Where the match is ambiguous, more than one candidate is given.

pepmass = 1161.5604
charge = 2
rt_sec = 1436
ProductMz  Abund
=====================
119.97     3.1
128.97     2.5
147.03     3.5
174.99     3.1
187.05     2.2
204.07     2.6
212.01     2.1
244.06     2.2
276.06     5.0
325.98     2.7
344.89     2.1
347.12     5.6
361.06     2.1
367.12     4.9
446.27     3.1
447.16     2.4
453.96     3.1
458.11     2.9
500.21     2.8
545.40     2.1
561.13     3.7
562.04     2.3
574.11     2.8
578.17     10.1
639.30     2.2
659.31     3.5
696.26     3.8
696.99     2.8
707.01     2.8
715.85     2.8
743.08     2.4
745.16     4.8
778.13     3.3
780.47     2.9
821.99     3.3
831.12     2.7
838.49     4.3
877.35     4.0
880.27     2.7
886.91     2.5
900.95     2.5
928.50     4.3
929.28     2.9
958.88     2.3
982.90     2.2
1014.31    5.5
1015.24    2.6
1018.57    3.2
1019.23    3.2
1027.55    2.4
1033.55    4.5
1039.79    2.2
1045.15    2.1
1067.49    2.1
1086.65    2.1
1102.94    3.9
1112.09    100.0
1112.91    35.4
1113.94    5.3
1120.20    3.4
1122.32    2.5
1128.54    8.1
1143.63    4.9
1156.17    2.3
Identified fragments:
147.03: y_1 +K
204.07: y_2 +G
367.12: y_3 +Y
578.17: y_5 +PN
877.35: y_8 +VAE
276.06: b_3 +GAF
187.05: y_2-NH3
361.06: a_4
119.97: F immonium
Peptide call: GAFIDQSQSFNIHVAEPNYGK 0.90
Modifications: none
Formula: C104H152N28O33
Precursor mass error: -0.6 ppm
Matched intensity: 11%
Cleavages seen: 6 of 20
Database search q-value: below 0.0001
Species: Drosophila melanogaster
Stretches of unproven order: G1-F3, I4-H13, V14-E16, P17-N18

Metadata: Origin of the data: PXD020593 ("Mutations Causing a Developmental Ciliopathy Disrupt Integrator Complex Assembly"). The study covers Drosophila melanogaster and Homo sapiens. Conditions of this sample: strain: S2. Digestion protease: trypsin. Instrument | Orbitrap Fusion. Fragment tolerance: 0.5 m/z.